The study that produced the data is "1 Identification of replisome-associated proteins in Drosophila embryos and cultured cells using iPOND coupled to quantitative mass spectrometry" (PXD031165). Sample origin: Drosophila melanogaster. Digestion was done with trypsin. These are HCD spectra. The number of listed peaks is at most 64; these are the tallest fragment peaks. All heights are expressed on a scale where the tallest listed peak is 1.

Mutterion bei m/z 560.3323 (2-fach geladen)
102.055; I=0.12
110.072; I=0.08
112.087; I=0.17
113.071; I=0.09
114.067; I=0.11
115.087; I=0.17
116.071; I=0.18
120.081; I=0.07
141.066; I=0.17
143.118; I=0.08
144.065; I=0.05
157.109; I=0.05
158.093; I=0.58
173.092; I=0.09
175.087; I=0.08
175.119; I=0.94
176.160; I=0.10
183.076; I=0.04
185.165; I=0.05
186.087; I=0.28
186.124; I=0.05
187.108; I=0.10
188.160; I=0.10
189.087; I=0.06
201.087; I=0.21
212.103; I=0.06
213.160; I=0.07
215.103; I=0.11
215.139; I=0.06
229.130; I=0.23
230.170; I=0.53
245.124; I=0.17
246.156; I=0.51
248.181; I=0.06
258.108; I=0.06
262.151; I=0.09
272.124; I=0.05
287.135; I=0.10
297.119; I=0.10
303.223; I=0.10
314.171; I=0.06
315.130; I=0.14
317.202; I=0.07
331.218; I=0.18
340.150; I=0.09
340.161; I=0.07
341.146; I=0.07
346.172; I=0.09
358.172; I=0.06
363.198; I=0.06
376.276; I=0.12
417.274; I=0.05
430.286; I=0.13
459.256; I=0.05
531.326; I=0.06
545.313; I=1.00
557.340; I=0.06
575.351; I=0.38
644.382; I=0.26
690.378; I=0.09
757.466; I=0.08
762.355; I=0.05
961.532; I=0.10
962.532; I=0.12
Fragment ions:
imm(R-17) 112.087
y1-18 157.109
y1-17 158.093
y1 175.119
int(VL-28) 185.165
int(VD-28) 187.108
int(TS) 189.087
int(VL) 213.160
int(VD) 215.103
int(LT) 215.139
cleaved tag 230.170
y2-17 245.124
y2 262.151
a1 303.223
int(VDV) 314.171
b1 331.218
y3-17 346.172
y3 363.198
b2 430.286
y4-17 459.256
b3 545.313
y5-18 557.340
y5 575.351
b4 644.382
y6 690.378
b5 757.466
Peptide: (tmt)-TVDVLTSR
Certainty: 99%
Also possible: none
Modifications: a TMT 6/10/11-plex tag on the N-terminus
Theoretical neutral mass: 1118.6498 Da
Mass error: +0.2 ppm
Bonds covered: 7 of 7
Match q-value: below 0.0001
Neutral mass: 1118.650 Da